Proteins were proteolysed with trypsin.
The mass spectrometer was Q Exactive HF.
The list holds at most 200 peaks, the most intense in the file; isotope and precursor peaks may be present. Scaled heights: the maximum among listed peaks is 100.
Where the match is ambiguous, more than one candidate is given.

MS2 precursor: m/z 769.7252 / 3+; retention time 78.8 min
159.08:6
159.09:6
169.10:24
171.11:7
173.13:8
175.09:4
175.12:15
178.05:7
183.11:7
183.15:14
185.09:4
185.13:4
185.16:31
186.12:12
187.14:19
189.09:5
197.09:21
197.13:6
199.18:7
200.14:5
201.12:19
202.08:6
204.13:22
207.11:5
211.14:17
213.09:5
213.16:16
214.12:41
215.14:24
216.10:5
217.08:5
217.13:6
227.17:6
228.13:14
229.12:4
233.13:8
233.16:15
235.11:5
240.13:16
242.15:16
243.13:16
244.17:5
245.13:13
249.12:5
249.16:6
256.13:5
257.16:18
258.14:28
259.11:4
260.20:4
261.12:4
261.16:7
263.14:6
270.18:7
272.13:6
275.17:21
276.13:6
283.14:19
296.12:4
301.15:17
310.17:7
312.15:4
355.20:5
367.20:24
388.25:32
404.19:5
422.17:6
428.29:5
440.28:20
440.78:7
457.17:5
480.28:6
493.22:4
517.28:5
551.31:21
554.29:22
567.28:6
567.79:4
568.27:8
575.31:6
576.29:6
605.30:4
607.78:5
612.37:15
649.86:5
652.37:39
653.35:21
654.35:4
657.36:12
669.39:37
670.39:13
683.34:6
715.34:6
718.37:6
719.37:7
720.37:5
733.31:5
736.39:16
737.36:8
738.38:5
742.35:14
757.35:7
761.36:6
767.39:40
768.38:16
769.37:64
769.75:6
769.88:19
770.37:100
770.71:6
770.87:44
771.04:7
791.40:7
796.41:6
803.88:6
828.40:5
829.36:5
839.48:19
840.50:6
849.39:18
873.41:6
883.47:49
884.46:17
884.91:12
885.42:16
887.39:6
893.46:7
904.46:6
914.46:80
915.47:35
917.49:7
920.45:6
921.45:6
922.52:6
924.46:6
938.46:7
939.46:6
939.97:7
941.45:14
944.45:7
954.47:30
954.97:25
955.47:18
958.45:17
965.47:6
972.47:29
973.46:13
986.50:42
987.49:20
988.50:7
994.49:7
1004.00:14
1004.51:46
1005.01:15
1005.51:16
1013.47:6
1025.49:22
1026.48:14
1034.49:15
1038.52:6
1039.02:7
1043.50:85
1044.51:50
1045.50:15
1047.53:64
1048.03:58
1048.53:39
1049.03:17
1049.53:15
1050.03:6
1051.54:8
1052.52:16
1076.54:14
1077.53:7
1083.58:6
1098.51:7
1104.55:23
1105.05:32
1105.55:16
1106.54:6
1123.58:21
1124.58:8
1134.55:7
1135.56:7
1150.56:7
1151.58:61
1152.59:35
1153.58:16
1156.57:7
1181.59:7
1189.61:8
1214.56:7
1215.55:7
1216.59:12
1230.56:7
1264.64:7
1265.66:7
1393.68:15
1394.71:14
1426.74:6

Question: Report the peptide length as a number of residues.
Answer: Peptide length = 19 residues.

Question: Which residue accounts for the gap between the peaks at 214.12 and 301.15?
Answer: The gap equals 87.03 and corresponds to serine (S), which has a residue mass of 87.03.

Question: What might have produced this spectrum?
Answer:
1) VNSVTRPYSFIEFDTYLQK	99%

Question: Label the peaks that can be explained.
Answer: VT-28 internal (173.13), VT-18 internal (183.11), a2 (186.12), DT-28 internal (189.09), b2-17 (197.09), VT internal (201.12), NS internal (202.08), SF-28 internal (207.11), b2 (214.12), IE-28 internal (215.14), DT internal (217.08), PY-28 internal (233.13), FI-28 internal (233.16), SF internal (235.11), LQ internal (242.15), IE internal (243.13), y2-18 (257.16), y2-17 (258.14), PY internal (261.12), FI internal (261.16), y2 (275.17), b3-18 (283.14), b3 (301.15), y3 (388.25), DTYL internal (493.22), y4 (551.31), b10-18(2+) (567.28), b10(2+) (576.29), y5 (652.37), b6 (657.36), y6 (767.39), b14(2+) (828.40), y7 (914.46), y7 M+1 (915.47), b8 (917.49), y15(2+) (954.47), y15(2+) M+1 (954.97), y15(2+) M+2 (955.47), b9-18 (986.50), y16(2+) (1004.00), b9 (1004.51), b9 M+1 (1005.51), y8-18 (1025.49), y8-17 (1026.48), y17-18(2+) (1038.52), y17-18(2+) M+1 (1039.02), y8 (1043.50), y8 M+1 (1044.51), y8 M+2 (1045.50), y17(2+) (1047.53), y17(2+) M+1 (1048.03), y17(2+) M+2 (1048.53), y17(2+) M+3 (1049.03), y18(2+) (1104.55), y18(2+) M+1 (1105.05), y18(2+) M+2 (1105.55), b10-17 (1134.55), b10-17 M+1 (1135.56), b10 (1151.58), b10 M+1 (1152.59), y9 (1156.57)

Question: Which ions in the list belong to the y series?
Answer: y2, y3, y4, y5, y6, y7, y8, y9, y15, y16, y17 and y18.